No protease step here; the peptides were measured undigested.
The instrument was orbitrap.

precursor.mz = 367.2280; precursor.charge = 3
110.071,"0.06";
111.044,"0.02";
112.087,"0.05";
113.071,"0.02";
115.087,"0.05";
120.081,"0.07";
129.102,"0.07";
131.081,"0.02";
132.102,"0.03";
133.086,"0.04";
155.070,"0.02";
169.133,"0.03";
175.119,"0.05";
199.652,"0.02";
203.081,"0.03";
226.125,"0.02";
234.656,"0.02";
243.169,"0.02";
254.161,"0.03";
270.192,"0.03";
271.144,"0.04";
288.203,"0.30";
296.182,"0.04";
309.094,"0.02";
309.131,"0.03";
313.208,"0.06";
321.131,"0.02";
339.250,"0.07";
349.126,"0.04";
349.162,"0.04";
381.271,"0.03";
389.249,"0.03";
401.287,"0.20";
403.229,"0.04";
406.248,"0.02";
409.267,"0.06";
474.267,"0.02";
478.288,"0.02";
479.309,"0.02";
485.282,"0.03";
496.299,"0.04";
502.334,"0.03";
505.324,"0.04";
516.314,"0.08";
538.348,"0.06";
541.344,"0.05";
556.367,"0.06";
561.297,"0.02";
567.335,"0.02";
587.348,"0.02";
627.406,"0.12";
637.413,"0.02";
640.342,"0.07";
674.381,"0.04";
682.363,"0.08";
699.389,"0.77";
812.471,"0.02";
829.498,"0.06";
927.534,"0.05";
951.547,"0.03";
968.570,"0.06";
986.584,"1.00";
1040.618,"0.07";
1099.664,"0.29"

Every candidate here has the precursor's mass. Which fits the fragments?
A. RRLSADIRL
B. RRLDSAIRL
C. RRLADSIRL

Answer A: RRLSADIRL.

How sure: 0.99
Peak annotations: b6 = 699.389; y2 = 288.203; prec = 1099.664; y3 = 401.287; b6-NH3 = 682.363; y4 = 516.314; b3-NH3 = 409.267; b8 = 968.570; b2 = 313.208; Imm-R-NH3 = 112.087; b4-NH3 = 496.299; y6 = 674.381; b2-NH3 = 296.182; y1 = 132.102; y2-H2O = 270.192; b8-NH3 = 951.547; y5 = 587.348; b7 = 812.471; b5-NH3 = 567.335